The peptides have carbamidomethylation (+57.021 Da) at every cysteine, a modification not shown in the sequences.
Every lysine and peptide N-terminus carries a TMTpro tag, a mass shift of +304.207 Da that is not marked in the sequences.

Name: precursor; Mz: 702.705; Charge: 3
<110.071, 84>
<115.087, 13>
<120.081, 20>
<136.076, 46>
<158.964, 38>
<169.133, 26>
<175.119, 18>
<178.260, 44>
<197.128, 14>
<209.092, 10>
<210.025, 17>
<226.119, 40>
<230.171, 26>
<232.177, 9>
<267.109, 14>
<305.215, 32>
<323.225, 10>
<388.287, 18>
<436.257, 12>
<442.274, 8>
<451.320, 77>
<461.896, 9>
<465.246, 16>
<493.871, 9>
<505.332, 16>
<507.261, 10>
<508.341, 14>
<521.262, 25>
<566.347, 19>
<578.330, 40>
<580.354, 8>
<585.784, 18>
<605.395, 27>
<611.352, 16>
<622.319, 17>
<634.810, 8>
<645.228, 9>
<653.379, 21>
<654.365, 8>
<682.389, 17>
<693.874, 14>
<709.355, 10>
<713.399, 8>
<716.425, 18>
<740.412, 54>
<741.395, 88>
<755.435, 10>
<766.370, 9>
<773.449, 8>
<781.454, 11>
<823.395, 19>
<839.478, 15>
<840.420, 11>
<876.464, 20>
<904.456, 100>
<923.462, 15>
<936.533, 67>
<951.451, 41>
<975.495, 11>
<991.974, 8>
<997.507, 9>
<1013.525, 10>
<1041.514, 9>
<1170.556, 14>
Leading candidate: CLYYHEPVSSDK
Estimated confidence: fairly high
Modified residues: only the fixed ones
Monoisotopic mass: 2105.0749 Da
Backbone bonds with an ion: 11 of 11
Source protein: Calsequestrin-2 (Casq2, O09161)
Organism: Mus musculus
Cleavage: one end was not made by the enzyme
Interpreted peaks: {"y(1)": 451.320, "y(2)": 566.347, "y(3)": 653.379, "y(4)": 740.412, "y(5)": 839.478, "y(6)": 936.533, "b(1)": 465.246, "b(2)": 578.330, "b(3)": 741.395, "b(4)": 904.456, "b(5)": 1041.514, "b(5) 2+": 521.262, "b(6)": 1170.556, "b(6) 2+": 585.784, "a(3)": 713.399, "a(4)": 876.464, "a(5)": 1013.525, "int PV-CO": 169.133, "int PV": 197.128, "int HE": 267.109, "imm. H": 110.071, "imm. Y": 136.076, "cleaved tag": 305.215}

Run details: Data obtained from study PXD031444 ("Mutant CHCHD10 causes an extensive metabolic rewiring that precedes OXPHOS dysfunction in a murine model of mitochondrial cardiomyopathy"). Material from Mus musculus was analysed. Sample conditions: material: heart. The protease here was trypsin. Tandem mass spectra were obtained on Orbitrap Fusion Lumos by means of HCD fragmentation.